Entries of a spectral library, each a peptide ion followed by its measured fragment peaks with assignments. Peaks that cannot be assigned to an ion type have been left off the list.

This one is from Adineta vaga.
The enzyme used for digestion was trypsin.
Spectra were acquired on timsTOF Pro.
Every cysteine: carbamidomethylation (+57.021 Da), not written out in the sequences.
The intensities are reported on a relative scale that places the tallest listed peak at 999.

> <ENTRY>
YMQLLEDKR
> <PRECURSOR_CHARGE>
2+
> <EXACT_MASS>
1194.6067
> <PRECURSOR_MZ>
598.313
Peak m/z,Relative,label
267.116,203,a2
303.213,292,y2
418.243,111,y3
423.174,213,b3
536.257,184,b4
547.282,330,y4
660.369,882,y5
773.454,844,y6
883.487,323,y7-H2O
884.492,491,y7-NH3
901.509,999,y7
1032.552,599,y8
1195.617,628,p
Certainty: 99%

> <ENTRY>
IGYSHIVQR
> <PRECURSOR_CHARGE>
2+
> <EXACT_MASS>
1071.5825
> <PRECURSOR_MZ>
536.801
Peak m/z,Relative,label
223.157,35,HI-CO internal
251.152,37,HI internal
303.180,96,y2
334.176,67,b3
370.218,43,y6^2
388.163,80,YSH internal
402.248,322,y3
515.331,767,y4
530.273,36,a5
540.255,34,b5-H2O
558.266,91,b5
652.391,738,y5
671.346,75,b6
721.412,88,y6-H2O
722.395,75,y6-NH3
739.419,747,y6
884.461,116,y7-H2O
902.482,999,y7
Certainty: 99%

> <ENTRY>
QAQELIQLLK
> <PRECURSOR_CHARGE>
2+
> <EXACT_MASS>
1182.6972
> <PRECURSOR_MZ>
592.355
Peak m/z,Relative,label
260.196,109,y2
311.134,234,b3-NH3
373.282,287,y3
440.179,534,b4-NH3
468.319,142,LIQL internal
483.329,128,y4-H2O
484.313,408,y4-NH3
501.340,624,y4
552.281,185,b5-H2O
553.263,282,b5-NH3
614.423,900,y5
665.354,359,b6-H2O
727.509,999,y6
793.420,459,b7-H2O
838.542,173,y7-H2O
856.550,970,y7
906.509,294,b8-H2O
967.580,265,y8-NH3
984.612,655,y8
1019.582,118,b9-H2O
1037.597,158,b9
1055.645,349,y9
1183.703,112,p
Certainty: 99%

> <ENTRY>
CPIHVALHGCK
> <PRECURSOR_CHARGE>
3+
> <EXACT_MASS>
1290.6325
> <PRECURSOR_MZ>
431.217
Peak m/z,Relative,label
251.116,196,y4^2
364.165,491,y3
371.172,170,b3
501.224,698,y4
508.233,418,b4
614.311,557,y5
678.339,389,b6
685.346,631,y6
784.414,747,y7
921.474,999,y8
1131.618,341,y10
Certainty: 99%